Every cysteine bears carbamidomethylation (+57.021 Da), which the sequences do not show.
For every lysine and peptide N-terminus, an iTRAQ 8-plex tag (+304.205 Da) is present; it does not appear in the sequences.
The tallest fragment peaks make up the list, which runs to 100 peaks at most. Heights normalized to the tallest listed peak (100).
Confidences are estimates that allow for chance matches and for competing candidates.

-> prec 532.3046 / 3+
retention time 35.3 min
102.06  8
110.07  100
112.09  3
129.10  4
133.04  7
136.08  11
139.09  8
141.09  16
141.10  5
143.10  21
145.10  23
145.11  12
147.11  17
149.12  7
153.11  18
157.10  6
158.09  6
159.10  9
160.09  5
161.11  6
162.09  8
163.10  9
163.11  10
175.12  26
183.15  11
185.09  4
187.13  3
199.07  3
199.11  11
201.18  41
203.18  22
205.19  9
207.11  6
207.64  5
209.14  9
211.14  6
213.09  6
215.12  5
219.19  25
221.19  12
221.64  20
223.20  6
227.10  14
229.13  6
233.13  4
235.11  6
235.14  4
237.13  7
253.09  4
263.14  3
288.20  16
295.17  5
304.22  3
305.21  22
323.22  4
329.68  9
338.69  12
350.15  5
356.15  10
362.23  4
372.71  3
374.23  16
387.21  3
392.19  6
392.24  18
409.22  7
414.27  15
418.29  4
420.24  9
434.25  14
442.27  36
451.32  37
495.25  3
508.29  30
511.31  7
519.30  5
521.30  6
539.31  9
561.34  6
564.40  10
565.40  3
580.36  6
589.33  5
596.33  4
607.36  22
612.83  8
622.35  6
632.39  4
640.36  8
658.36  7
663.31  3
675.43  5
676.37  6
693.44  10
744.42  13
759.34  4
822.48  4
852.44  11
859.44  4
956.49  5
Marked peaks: 451.32 = y1 +K, 564.40 = y2 +L, 693.44 = y3 +E, 822.48 = y4 +E, 442.27 = b1 +H, 221.64 = b1++, 589.33 = b2 +F, 295.17 = b2++, 676.37 = b3 +S, 338.69 = b3++, 387.21 = b4++ +P, 675.43 = y3-H2O, 658.36 = b3-H2O, 329.68 = b3-H2O++, 414.27 = a1, 561.34 = a2, 356.15 = int PEE, 102.06 = E immonium, 110.07 = H immonium, 305.21 = cleaved tag
Call: HFSPEELK
Posterior probability: 0.99
Modifications: only the fixed ones; Mass error: -3.5 ppm; Intensity explained: 31%; Bond coverage: 7 of 7; Protein: Alpha-crystallin B chain (CRYAB, P02511); Protein's organism: Homo sapiens; Neutral mass: 1593.892 Da

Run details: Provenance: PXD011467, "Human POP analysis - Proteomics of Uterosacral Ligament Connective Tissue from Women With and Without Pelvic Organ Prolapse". The analysed material came from Homo sapiens. Experimental condition: material: uterosacral ligament connective tissue. Proteolysis was carried out with trypsin. Instrument used: Q Exactive.